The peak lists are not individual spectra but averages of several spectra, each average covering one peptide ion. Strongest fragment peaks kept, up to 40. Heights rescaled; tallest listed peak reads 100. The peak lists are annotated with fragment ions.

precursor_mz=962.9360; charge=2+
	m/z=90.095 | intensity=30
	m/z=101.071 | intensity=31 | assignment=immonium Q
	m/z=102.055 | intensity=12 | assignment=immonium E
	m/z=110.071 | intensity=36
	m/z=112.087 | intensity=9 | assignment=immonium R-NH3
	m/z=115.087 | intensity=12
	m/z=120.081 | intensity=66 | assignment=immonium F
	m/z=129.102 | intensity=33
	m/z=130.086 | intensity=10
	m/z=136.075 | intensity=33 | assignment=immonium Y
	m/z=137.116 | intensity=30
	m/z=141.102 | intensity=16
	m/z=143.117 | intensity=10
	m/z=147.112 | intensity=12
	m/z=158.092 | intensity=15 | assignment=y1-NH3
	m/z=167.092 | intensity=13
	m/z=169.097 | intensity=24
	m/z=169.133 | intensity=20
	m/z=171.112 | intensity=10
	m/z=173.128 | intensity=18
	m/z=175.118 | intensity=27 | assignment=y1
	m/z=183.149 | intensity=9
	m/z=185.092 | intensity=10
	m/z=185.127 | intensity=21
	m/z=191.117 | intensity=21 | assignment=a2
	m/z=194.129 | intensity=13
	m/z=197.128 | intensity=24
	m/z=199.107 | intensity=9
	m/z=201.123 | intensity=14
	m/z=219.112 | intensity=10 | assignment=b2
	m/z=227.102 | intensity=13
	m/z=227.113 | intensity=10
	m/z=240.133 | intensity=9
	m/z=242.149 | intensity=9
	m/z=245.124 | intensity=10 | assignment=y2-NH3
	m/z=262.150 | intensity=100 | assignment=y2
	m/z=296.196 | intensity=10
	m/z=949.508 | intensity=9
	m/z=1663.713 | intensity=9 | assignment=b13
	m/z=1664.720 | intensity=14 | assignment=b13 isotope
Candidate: AFQFEREGYFC[+57.0215]LDSR 0.60

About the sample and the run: Biological source: Escherichia coli. The technique used to fragment the peptides was HCD.